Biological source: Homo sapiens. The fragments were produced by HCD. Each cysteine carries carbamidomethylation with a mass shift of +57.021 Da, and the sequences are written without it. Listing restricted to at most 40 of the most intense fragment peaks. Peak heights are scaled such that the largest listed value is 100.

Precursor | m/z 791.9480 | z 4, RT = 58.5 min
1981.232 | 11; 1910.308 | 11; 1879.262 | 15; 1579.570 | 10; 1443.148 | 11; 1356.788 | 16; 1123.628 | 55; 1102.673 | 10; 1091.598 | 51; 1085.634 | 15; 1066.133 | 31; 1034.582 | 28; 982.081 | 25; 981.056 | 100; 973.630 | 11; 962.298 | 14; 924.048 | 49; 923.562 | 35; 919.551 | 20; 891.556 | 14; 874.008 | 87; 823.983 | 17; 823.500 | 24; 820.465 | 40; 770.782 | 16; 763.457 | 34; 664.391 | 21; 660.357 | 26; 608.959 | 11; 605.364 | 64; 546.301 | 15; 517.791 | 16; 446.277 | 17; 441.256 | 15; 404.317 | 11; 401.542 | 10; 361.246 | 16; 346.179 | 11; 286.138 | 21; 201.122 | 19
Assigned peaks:
361.246: y3
605.364: y5
823.500: y14^2
874.008: y15^2
923.562: y16^2
981.056: y17^2
1066.133: y19^2
1123.628: y20^2
664.391: b6
763.457: b7
820.465: b8
919.551: b9
1034.582: b10
517.791: b10^2
1091.598: b11
546.301: b11^2
660.357: b13^2
891.556: a9
346.179: PFT internal
Proposed peptide: APERPLVGVN[Deamidated]GLDVTSLRPFDLVIPFTIK
How sure: very likely
Runners-up: none in contention
PTMs: deamidation on N10
Molecular formula: C147H238N36O41
Matched intensity: 67%
Source protein: Filamin-A (FLNA, P21333)
Protein positions: 1772-1800
Taxon: Homo sapiens
Neutral mass: 3163.763 Da
Order not shown by the fragments: A1-L6, S16-I24, P25-F26, T27-K29